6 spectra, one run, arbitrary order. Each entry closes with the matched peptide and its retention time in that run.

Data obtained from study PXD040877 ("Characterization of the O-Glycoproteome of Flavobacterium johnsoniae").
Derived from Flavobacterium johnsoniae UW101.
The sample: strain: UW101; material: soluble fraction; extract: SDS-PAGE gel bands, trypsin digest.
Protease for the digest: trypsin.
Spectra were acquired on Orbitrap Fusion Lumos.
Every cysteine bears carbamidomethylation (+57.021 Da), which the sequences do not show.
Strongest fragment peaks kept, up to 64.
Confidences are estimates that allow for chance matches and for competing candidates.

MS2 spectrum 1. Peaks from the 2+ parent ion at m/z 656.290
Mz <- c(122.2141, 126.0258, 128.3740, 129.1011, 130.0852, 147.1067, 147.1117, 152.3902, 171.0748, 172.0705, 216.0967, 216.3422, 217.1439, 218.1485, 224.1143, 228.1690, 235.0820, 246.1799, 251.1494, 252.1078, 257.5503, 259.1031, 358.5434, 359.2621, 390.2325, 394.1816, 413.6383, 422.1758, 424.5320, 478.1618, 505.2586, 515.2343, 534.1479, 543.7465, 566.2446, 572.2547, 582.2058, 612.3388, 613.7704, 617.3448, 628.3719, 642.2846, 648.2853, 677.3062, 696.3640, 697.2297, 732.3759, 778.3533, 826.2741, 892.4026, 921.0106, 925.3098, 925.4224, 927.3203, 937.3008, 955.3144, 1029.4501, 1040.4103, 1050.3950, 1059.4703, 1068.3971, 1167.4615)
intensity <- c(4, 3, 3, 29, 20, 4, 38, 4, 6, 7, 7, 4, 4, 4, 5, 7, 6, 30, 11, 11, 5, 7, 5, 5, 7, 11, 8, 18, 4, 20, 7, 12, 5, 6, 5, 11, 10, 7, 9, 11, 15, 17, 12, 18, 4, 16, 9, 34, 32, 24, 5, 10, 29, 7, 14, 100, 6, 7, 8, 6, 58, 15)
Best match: GNSQFTGDDTAAK - almost certain, 99%
Labelled peaks:
mz,ion
129.1011,y1-H2O
130.0852,y1-NH3
147.1117,y1
172.0705,b2
218.1485,y2
259.1031,b3
390.2325,y4
505.2586,y5
677.3062,y7
778.3533,y8
925.4224,y9
Recorded at 20.9 min

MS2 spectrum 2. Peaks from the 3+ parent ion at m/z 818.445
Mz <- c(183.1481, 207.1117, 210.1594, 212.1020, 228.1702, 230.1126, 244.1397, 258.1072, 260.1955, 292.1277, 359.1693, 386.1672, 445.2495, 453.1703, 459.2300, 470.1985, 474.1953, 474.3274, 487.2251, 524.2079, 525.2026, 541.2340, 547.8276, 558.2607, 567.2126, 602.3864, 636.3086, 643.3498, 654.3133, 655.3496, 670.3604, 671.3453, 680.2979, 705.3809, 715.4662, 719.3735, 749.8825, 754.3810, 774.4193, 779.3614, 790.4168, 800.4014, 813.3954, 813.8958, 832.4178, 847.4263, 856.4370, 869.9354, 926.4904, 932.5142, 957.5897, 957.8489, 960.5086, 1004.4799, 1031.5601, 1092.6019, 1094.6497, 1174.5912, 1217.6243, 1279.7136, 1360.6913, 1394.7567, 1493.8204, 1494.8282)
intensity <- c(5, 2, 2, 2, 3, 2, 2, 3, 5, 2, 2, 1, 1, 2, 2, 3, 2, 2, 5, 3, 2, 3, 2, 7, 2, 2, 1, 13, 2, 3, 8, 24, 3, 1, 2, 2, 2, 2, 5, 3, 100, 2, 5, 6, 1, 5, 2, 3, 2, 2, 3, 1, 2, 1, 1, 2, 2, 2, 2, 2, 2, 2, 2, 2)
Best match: KVSFGAEQIVDNAHEIIQTLIK - almost certain, 99%
Labelled peaks:
mz,ion
210.1594,b2-H2O
228.1702,b2
258.1072,internal-GAE
260.1955,y2
292.1277,internal-SFG
386.1672,internal-GAEQ
445.2495,b4-NH3
474.3274,y4
547.8276,y9++
602.3864,y5
636.3086,b12-NH3++
671.3453,b13-H2O++
715.4662,y6
719.3735,b7
813.3954,b15++
813.8958,b15++ 13C
847.4263,b8
869.9354,b16++
926.4904,b17++
932.5142,y16++
957.5897,y8
960.5086,b9
1094.6497,y9
1174.5912,b11
1279.7136,y11
1394.7567,y12
1493.8204,y13
1494.8282,y13 13C
Recorded at 43.9 min

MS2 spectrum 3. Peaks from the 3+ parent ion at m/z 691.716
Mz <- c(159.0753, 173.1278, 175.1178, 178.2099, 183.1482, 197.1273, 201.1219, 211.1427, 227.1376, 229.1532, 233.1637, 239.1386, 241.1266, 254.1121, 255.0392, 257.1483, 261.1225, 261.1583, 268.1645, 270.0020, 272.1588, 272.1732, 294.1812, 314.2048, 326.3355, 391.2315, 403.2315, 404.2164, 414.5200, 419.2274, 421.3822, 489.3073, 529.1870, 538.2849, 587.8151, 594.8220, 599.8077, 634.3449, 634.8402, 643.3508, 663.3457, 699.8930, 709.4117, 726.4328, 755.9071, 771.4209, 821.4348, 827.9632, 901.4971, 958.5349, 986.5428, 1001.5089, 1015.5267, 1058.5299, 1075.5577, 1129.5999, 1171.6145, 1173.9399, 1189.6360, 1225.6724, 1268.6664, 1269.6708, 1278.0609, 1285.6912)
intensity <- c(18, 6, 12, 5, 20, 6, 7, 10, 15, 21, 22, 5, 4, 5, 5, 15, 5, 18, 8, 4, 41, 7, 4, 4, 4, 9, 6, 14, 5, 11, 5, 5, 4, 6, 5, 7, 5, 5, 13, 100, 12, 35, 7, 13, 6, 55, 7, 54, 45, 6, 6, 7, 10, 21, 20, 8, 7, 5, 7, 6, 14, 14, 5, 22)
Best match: TGLFIE(+14.02)LPIGYEAQVRPR - highly likely, 90%
Labelled peaks:
mz,ion
159.0753,b2
175.1178,y1
183.1482,internal-LP-CO
211.1427,internal-LP
229.1532,internal-IE(+14.02)-CO
233.1637,internal-LF-CO
239.1386,internal-IE(+14.02)-H2O
257.1483,internal-IE(+14.02)
261.1583,internal-LF
268.1645,internal-PIG
272.1588,b3
272.1732,y2
391.2315,a4
404.2164,internal-FIE(+14.02)
419.2274,b4
538.2849,y9++
594.8220,y10++
634.3449,y11-H2O++
634.8402,y11-NH3++
643.3508,y11++
699.8930,y12++
709.4117,y6-NH3
726.4328,y6
771.4209,y13++
827.9632,y14++
901.4971,b16++
986.5428,y17++
1001.5089,y8-NH3
1058.5299,y9-NH3
1075.5577,y9
1171.6145,y10-NH3
1268.6664,y11-NH3
1269.6708,y11-NH3 13C
1285.6912,y11
Recorded at 40.8 min

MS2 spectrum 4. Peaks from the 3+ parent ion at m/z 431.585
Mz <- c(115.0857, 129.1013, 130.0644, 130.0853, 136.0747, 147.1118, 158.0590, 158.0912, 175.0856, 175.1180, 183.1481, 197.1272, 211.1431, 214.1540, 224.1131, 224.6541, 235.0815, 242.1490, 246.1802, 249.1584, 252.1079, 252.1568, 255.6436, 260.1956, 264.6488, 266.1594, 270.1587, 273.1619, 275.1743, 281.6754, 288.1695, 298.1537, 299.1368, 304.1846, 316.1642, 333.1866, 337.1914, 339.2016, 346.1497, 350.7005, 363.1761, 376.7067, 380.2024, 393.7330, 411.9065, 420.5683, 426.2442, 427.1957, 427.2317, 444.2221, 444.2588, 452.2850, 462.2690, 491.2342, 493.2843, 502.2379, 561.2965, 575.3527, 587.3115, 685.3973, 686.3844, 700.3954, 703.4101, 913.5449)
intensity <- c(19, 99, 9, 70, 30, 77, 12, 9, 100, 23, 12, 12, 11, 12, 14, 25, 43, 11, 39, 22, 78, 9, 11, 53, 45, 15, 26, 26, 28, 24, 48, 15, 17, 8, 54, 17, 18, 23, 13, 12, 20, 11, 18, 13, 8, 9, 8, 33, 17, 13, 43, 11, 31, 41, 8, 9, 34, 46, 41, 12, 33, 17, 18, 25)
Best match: NHKPLQLW(+15.99)LK - highly likely, 90%
Labelled peaks:
mz,ion
129.1013,y1-H2O
130.0853,y1-NH3
147.1118,y1
224.1131,a2
235.0815,b2-NH3
252.1079,b2
260.1956,y2
339.2016,internal-PLQ
350.7005,b6-H2O++
363.1761,b3-NH3
380.2024,b3
444.2221,internal-QLW(+15.99)
444.2588,y3-H2O
452.2850,internal-PLQL
462.2690,y3
575.3527,y4
686.3844,y5-NH3
703.4101,y5
913.5449,y7
Recorded at 25.3 min

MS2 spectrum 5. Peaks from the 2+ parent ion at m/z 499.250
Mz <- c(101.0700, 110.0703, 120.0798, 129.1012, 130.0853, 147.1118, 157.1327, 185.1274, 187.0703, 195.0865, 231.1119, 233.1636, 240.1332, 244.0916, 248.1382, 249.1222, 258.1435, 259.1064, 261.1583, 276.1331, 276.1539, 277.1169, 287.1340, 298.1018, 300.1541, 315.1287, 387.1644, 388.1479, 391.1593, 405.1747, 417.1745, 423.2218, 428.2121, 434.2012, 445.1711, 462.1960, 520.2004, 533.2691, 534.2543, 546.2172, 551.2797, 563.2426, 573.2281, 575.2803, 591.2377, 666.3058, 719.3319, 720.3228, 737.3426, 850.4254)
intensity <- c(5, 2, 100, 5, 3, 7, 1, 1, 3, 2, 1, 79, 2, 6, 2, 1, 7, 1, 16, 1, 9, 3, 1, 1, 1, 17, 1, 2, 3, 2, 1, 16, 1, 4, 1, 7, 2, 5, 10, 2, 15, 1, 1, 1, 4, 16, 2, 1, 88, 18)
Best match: FLADQFEK - almost certain, 99%
Labelled peaks:
mz,ion
101.0700,Q immonium
120.0798,F immonium
129.1012,y1-H2O
130.0853,y1-NH3
147.1118,y1
157.1327,internal-LA-CO
185.1274,internal-LA
187.0703,internal-AD
233.1636,a2
244.0916,internal-DQ
248.1382,internal-QF-CO
249.1222,internal-FE-CO
258.1435,y2-H2O
259.1064,internal-FE-H2O
261.1583,b2
276.1331,internal-QF
276.1539,y2
277.1169,internal-FE
300.1541,internal-LAD
315.1287,internal-ADQ
387.1644,internal-QFE-H2O
391.1593,internal-DQF
405.1747,internal-QFE
423.2218,y3
428.2121,internal-LADQ
462.1960,internal-ADQF
520.2004,internal-DQFE
533.2691,y4-H2O
534.2543,y4-NH3
551.2797,y4
575.2803,b5
666.3058,y5
719.3319,y6-H2O
720.3228,y6-NH3
737.3426,y6
850.4254,y7
Recorded at 30.3 min

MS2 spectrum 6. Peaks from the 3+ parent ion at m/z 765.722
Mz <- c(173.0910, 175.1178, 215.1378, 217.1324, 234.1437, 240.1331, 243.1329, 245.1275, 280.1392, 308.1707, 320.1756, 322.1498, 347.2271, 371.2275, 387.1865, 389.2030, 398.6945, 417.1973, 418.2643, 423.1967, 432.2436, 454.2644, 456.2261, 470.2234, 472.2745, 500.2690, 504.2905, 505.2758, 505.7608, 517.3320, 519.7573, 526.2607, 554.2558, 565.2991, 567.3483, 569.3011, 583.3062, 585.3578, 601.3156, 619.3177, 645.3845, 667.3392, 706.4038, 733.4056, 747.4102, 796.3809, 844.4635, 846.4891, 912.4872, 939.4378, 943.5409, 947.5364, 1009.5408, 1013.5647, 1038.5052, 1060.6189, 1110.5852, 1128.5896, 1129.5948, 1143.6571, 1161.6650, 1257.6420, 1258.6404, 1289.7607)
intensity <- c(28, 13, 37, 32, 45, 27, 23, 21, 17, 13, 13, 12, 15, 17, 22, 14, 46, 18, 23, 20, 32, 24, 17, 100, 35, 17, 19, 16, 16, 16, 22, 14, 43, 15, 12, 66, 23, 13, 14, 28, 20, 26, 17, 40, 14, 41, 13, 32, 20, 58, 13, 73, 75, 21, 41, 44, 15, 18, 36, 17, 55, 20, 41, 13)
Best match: AAHHHIEE(+14.02)VFTPFPVHGLDK - highly likely, 90%
Labelled peaks:
mz,ion
280.1392,b3
308.1707,internal-HGL
389.2030,a4
398.6945,b7++
417.1973,b4
423.1967,internal-HGLD
432.2436,y4
470.2234,b8++
504.2905,internal-PVHGL
505.2758,y9++
519.7573,b9++
526.2607,a5
554.2558,b5
569.3011,y5
619.3177,internal-PVHGLD
667.3392,b6
747.4102,y7-H2O
796.3809,b7
912.4872,y8
939.4378,b8
1009.5408,y9
1038.5052,b9
1110.5852,y10
Recorded at 30.0 min